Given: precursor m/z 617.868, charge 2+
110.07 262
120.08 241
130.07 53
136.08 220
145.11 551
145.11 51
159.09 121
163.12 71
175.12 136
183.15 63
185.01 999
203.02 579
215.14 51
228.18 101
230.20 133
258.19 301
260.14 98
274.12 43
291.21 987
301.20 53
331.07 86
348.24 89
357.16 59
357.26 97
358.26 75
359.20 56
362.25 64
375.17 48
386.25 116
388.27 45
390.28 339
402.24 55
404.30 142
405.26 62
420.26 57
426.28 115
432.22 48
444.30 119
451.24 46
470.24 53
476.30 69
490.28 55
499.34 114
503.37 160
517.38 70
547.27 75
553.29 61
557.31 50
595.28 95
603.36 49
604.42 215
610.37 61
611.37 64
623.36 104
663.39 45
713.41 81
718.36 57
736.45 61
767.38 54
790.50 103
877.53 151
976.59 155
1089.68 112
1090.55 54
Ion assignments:
* 291.21 = y1
* 404.30 = y2
* 517.38 = y3
* 260.14 = b1
* 359.20 = b2
* 718.36 = b5
* 145.11 = intact tag
First choice: (itraq4)-DVMEVILK(itraq4)
Confidence: confident, 99%
Close rivals: none
Formula: C50[13C]6H99N11[15N]2O15S | Bonds covered: 5 of 7 | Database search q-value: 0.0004 | Species: Mus musculus | Neutral mass: 1233.721 Da

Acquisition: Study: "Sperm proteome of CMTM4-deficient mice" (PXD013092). Organism(s): Mus musculus. Conditions of this sample: material: sperm; itraq mix: Cmtm4 knockout and wild type. Cleaved with trypsin. Acquired on Q Exactive.